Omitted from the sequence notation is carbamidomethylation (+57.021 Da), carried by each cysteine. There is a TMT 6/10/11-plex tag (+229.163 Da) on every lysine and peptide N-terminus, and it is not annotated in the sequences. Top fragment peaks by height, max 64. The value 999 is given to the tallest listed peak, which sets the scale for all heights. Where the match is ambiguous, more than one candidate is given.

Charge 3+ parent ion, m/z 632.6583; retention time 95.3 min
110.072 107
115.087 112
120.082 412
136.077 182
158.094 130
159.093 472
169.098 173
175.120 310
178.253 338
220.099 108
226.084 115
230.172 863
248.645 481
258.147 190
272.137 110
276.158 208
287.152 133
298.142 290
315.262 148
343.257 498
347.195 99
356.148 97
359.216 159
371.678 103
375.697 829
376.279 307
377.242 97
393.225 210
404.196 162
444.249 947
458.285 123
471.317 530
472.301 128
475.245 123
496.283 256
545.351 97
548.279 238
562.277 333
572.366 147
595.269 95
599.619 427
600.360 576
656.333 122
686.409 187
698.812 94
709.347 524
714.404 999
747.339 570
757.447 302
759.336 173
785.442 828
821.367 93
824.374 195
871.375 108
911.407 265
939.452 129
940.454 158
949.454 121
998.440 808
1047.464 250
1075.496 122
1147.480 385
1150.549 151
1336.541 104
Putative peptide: LQENALSSDFSWNR [confident]
Chemical formula: C80[13C]4H127N22[15N]O27; Calculated monoisotopic mass: 1894.9376 Da; Precursor mass error: +8.1 ppm; Share of listed intensity explained: 48%; Organism: Desulfitobacterium hafniense; Stretches of unproven order: W12-N13
Interpreted peaks: 714.404 = b4, 230.172 = whole tag, 785.442 = b5, 998.440 = y8, 600.360 = b3, 471.317 = b2, 709.347 = y5, 343.257 = b1, 159.093 = immonium W, 120.082 = immonium F, 562.277 = y4, 175.120 = y1, 757.447 = a5, 911.407 = y7, 824.374 = y6, 686.409 = a4, 315.262 = a1, 572.366 = a3, 158.094 = y1-NH3, 475.245 = y3, 272.137 = y2-NH3

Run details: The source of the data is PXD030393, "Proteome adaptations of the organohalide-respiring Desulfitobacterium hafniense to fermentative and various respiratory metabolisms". Origin (species): Desulfitobacterium hafniense DCB-2. Experimental condition: strain: DCB-2; material: cells; extract: OFF-Gel peptide fraction; fraction: 01. The protease here was trypsin. Fragmentation was carried out by HCD, with Orbitrap Fusion Lumos as the instrument.